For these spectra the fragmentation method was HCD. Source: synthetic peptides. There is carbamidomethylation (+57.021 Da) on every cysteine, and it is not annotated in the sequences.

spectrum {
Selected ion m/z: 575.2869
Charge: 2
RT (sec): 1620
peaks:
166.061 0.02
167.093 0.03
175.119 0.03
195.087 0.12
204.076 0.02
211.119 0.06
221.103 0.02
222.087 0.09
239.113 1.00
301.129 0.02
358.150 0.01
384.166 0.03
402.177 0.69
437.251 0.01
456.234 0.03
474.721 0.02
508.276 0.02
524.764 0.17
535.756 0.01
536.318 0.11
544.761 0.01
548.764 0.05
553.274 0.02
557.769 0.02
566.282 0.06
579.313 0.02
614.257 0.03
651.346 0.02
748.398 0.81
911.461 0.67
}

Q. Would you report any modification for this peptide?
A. No, none.

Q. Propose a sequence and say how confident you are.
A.
#1 THYPDVYVR, 99%

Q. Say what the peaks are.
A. y1 = 175.119, a2 = 211.119, b2-H2O = 221.103, b2 = 239.113, HY internal = 301.129, b3-H2O = 384.166, b3 = 402.177, y3 = 437.251, y7++ = 456.234, y8++ = 524.764, y4 = 536.318, precursor-H2O++ = 566.282, b5 = 614.257, y5 = 651.346, y6 = 748.398, y7 = 911.461

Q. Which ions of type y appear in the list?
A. y1, y3, y4, y5, y6, y7 and y8.

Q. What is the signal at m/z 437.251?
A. The ion y3 accounts for m/z 437.251: the last 3 residues (YVR), charge 1+.